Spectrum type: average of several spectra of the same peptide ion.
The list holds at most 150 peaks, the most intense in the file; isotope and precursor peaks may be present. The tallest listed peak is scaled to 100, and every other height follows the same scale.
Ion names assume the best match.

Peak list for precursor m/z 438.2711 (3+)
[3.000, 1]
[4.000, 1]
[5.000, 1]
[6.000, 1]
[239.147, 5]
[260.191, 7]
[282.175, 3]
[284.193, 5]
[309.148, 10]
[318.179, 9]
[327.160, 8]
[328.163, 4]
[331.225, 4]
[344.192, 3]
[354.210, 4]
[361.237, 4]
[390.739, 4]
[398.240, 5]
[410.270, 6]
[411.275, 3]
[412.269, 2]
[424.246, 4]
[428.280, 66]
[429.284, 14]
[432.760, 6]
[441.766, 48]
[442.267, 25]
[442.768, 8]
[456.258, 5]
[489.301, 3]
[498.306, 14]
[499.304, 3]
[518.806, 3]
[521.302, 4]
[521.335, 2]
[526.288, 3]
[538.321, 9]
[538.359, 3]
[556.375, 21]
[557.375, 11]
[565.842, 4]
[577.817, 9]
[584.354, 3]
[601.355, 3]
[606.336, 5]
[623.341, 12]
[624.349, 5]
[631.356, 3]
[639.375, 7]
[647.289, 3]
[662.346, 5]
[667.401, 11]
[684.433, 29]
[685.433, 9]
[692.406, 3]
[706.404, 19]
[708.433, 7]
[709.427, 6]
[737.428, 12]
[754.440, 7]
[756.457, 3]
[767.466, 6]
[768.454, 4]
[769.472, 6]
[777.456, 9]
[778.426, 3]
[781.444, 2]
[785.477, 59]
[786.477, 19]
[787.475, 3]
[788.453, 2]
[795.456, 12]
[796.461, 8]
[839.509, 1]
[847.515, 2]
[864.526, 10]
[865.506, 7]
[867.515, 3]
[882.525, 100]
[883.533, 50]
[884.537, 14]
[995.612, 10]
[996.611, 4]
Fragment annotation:
ion	m/z
y2	260.191
y3	331.225
y4	428.280
y5	556.375
y6	684.433
y7	785.477
y8	882.525
y8²⁺	441.766
y9	995.612
y9²⁺	498.306
b3	318.179
y4-H2O	410.270
y6-NH3	667.401
y7-H2O	767.466
y7-NH3	768.454
y8-H2O	864.526
y8-NH3	865.506
y8-H2O²⁺	432.760
y9-H2O²⁺	489.301
b8-H2O	867.515
internal-PAL	282.175
internal-GLL	284.193
internal-PTQ-H2O	309.148
internal-PTQ	327.160
internal-QKP	354.210
internal-PTQKPA	623.341
internal-PTQ isotope	328.163
y4-H2O isotope	411.275
y4 isotope	429.284
y8²⁺ isotope	442.267
y8²⁺ 2nd isotope	442.768
y5 isotope	557.375
internal-PTQKPA isotope	624.349
y6 isotope	685.433
y7 isotope	786.477
y7 2nd isotope	787.475
y8 isotope	883.533
y8 2nd isotope	884.537
y9 isotope	996.611
Call: FGLLPTQKPALK
Confidence: 99%
Modified residues: none | Monoisotopic mass: 1311.7915 Da | Backbone bonds with an ion: 8 of 11

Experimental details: The material is from Zea mays. Fragmentation method: CID.